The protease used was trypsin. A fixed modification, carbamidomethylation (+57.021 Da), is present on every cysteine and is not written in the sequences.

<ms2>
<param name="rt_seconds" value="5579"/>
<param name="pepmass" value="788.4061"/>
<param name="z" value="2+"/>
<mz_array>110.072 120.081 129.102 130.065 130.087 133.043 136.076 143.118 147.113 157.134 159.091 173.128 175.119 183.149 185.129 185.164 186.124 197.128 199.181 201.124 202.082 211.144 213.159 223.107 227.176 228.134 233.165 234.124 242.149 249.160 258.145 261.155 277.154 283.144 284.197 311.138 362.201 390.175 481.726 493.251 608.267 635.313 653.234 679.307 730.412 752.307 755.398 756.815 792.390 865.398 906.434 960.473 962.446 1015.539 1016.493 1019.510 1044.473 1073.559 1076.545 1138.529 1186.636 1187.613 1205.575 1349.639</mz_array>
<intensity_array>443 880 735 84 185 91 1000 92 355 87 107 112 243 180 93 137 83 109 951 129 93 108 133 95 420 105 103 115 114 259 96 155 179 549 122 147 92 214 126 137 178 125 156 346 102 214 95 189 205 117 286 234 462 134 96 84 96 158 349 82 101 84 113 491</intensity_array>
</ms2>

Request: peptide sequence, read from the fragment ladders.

The uncharged mass of the precursor at m/z 788.4061 (2+) is 1574.798 Da.

y-ion ladder, read starting at the C-terminus, from H2O plus a proton (19.018):
y1 147.113: +128.095 = K
y2 261.155: +114.042 = N
y3 362.201: +101.046 = T
y4 493.251: +131.050 = M
y5 608.267: +115.016 = D
y6 679.307: +71.040 = A
y7 792.390: +113.083 = L/I
y8 906.434: +114.044 = N
y9 1019.510: +113.076 = L/I
y10 1076.545: +57.035 = G
y11 1205.575: +129.030 = E
y13 1349.639: +144.064 = perhaps G + S (order unknown)
Intact peptide (MH+) less the final y ion: 226.17 = possibly L/I + L/I

b series (read from the N-terminus; start 1.007, a proton):
b2 227.176: +226.169 = possibly L/I + L/I
b3 284.197: +57.021 = G

Across the two ladders, b 284.197 to the complement of y 1205.575: 87.04 = S

Sequence with mass gaps: {226.169}GSEGLNLADMTNK. Leu and Ile weigh the same, so both are written L.

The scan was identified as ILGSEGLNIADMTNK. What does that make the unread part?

IL accounts for the 226.169 gap (calc. 226.168).
The peptide's calculated mass is 1574.797 Da.

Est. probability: 99%
Ion assignments: 147.11 [y1 +K]; 261.16 [y2 +N]; 362.20 [y3 +T]; 493.25 [y4 +M]; 608.27 [y5 +D]; 679.31 [y6 +A]; 792.39 [y7 +I]; 906.43 [y8 +N]; 1019.51 [y9 +L]; 1076.55 [y10 +G]; 1205.58 [y11 +E]; 1349.64 [y13 +GS]; 227.18 [b2 +IL]; 284.20 [b3 +G]; 129.10 [y1-H2O]; 130.09 [y1-NH3]; 199.18 [a2]; 258.15 [internal LGS]